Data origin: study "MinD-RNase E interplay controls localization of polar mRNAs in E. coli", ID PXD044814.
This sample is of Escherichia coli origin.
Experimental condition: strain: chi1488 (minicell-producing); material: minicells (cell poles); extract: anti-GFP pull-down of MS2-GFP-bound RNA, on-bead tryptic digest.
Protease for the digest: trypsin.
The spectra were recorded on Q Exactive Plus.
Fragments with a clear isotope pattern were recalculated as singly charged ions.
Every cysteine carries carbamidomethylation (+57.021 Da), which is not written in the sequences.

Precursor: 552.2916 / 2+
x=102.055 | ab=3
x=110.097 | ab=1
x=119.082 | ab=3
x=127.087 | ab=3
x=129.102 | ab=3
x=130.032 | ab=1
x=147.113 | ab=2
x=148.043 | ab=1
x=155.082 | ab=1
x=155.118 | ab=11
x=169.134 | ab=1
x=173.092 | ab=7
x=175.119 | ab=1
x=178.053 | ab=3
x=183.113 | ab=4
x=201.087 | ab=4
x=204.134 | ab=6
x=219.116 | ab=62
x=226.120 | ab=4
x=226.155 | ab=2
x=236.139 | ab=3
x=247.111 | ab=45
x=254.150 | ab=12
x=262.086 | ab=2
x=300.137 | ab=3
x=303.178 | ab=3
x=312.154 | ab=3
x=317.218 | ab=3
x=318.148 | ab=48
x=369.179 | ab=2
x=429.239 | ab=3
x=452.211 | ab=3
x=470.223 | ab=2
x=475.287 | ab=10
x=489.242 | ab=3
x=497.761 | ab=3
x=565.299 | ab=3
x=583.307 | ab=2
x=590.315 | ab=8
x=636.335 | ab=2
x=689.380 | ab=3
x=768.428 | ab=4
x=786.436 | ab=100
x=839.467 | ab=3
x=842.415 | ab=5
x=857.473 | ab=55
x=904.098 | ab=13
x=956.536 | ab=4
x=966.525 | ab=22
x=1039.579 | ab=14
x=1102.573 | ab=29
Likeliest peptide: M(+15.99)VAPVDGTIGK - 99%
Mods: oxidation on M1 | Elemental formula: C47H82N12O16S | Mass error: -0.5 ppm | Matched intensity: 73% | Bonds covered: 9 of 10 | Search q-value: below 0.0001 | Protein match: PTS system glucose-specific EIIA component (crr, P69783) | Organism: Escherichia coli
Assignments:
ion	m/z
y1-H2O	129.102
y1	147.113
b2-CH4SO	183.113
y2	204.134
a2	219.116
b2	247.111
b3-CH4SO	254.150
b3-H2O	300.137
PVD internal	312.154
y3	317.218
b3	318.148
PVDG internal	369.179
y9++	429.239
PVDGT internal	470.223
y5	475.287
b6-CH4SO	565.299
PVDGTI internal	583.307
y6	590.315
y7	689.380
y8-H2O	768.428
y8	786.436
y9-H2O	839.467
y9	857.473
y10	956.536